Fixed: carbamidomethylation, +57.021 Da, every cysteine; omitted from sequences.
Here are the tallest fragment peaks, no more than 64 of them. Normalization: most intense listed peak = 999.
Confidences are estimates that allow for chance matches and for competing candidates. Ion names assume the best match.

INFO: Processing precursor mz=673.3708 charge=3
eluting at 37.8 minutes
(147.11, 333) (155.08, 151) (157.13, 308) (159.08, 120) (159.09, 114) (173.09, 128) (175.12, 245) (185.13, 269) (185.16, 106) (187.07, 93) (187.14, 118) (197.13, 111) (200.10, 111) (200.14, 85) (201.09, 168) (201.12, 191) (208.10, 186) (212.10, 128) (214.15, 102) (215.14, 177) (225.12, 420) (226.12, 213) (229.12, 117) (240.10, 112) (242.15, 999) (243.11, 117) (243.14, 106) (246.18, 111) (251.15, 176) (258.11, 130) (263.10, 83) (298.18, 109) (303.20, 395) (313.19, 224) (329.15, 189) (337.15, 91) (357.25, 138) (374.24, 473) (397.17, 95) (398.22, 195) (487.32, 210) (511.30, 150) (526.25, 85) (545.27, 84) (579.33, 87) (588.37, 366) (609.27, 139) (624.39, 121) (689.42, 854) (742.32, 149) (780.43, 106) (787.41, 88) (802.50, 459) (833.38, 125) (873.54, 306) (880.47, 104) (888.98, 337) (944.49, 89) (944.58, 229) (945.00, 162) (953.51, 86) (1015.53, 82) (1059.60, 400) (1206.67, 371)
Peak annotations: 147.11 y1, 157.13 internal AL-CO, 159.08 internal DA-CO, 173.09 internal AE-CO, 185.13 internal AL, 187.07 internal DA, 187.14 internal LT-CO, 197.13 internal LT-H2O, 200.10 internal QA, 201.09 internal AE, 214.15 a2, 215.14 internal LT, 225.12 b2-NH3, 240.10 internal EQ-H2O, 242.15 b2, 243.11 internal QN, 243.14 internal NK, 246.18 y2, 258.11 internal EQ, 263.10 internal FD, 303.20 y3, 313.19 b3, 329.15 internal QAE, 374.24 y4, 487.32 y5, 588.37 y6, 689.42 y7, 780.43 y15-NH3(2+), 802.50 y8, 873.54 y9, 880.47 y17-NH3(2+), 888.98 y17(2+), 944.49 y18-NH3(2+), 944.58 y10, 945.00 y18-NH3(2+) M+1, 1059.60 y11, 1206.67 y12
Candidate: IQAEQNKFDAALTTLAGVK
Confidence: 99%
Modified residues: none; Formula: C89H148N24O29; Precursor mass error: +3.1 ppm; Intensity explained: 73%; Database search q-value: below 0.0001; Source protein: Ancillary SecYEG translocon subunit (VSAL_I0731, B6EGY9); Protein positions: 135-153; Protein's organism: Aliivibrio salmonicida; Measured neutral mass: 2017.091 Da; Residues whose order the peaks leave open: I1-Q2, E4-K7

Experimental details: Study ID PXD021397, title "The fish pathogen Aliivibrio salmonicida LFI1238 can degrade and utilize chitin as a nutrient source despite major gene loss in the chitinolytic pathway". This sample is of Aliivibrio salmonicida LFI1238 origin. Recorded for this sample: strain: LFI1238; medium: minimal medium with 1% beta-chitin as sole carbon source; time: mid-exponential phase. Digestion enzyme: trypsin. The instrument was Q Exactive, and the fragmentation method was HCD.